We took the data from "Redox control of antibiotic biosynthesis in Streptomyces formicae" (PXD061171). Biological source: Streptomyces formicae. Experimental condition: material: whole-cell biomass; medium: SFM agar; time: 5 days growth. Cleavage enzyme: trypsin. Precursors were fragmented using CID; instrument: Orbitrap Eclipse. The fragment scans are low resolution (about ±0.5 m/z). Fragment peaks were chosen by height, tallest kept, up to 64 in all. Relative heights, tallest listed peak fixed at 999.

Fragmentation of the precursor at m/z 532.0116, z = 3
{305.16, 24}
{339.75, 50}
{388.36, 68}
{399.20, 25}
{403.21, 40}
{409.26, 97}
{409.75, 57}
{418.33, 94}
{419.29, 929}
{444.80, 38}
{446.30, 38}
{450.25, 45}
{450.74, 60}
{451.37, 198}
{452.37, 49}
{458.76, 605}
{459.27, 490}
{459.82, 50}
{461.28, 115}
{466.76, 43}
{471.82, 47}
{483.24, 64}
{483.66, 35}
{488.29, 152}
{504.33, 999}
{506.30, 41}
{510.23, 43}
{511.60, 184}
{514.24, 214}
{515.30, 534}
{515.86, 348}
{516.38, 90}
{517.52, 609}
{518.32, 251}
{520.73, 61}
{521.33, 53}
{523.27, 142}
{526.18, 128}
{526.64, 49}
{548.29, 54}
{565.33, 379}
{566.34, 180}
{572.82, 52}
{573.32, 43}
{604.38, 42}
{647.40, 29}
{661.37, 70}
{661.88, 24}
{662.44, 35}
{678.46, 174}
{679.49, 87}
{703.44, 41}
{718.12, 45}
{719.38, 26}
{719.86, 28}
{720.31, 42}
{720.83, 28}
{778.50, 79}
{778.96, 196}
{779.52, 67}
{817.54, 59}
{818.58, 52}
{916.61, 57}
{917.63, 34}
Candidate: (+304.21)-SLVVNVLNK(+304.21)
Probability correct: 0.90
Modifications: a TMTpro tag on the N-terminus and a TMTpro tag on K9
Formula: C60[13C]14H130N14[15N]4O19
Calculated monoisotopic mass: 1593.0111 Da
Cleavages seen: 6 of 8
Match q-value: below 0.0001
Taxon: Streptomyces formicae
Order taken from the database: S1-V3
Peak assignments: 409.26 (b5(2+)) | 446.30 (y5(2+)) | 451.37 (y1) | 452.37 (y1 13C) | 458.76 (b6(2+)) | 515.30 (b7(2+)) | 526.18 (prec-18(3+)) | 565.33 (y2) | 566.34 (y2 13C) | 604.38 (b3) | 678.46 (y3) | 679.49 (y3 13C) | 703.44 (b4) | 817.54 (b5) | 916.61 (b6) | 917.63 (b6 13C)